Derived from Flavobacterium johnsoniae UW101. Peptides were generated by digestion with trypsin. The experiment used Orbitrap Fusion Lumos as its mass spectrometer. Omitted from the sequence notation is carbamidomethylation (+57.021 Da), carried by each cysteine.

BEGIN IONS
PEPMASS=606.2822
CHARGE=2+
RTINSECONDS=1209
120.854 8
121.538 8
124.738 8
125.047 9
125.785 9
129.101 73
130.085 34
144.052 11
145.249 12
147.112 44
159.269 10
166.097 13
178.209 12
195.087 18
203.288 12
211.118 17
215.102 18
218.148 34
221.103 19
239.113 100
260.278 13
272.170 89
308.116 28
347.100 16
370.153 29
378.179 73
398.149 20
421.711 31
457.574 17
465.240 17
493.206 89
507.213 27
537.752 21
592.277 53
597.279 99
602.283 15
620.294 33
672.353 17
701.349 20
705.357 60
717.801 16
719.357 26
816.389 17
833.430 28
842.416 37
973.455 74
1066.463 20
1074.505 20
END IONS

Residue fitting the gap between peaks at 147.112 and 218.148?
Delta = 71.036; match: alanine (A) (residue mass 71.037).

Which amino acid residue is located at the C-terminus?
K, that is, lysine.

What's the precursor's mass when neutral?
The neutral mass is 1210.550 Da, from (m/z − 1.00728) × 2.

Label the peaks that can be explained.
y1 +K = 147.112, y2 +A = 218.148, y3 +C = 378.179, y4 +N(+0.98) = 493.206, y5 +V = 592.277, y6 +I = 705.357, y7 +H = 842.416, y7++ = 421.711, y8 +M = 973.455, y9 +T = 1074.505, y9++ = 537.752, b2 +HT = 239.113, b3 +M = 370.153, b4 +H = 507.213, b5 +I = 620.294, b6 +V = 719.357, y1-H2O = 129.101, y1-NH3 = 130.085, b2-H2O = 221.103, b5-H2O = 602.283, b6-H2O = 701.349, a2 = 211.118, p-H2O++ = 597.279, internal VN(+0.98) = 215.102, internal N(+0.98)CA = 347.100, internal HIVN(+0.98) = 465.240

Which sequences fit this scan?
HTMHIVN(+0.98)CAK - 0.99

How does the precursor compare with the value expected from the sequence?
The m/z calculates to 606.2866, so the error is -7.3 ppm.

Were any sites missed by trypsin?
Zero missed sites.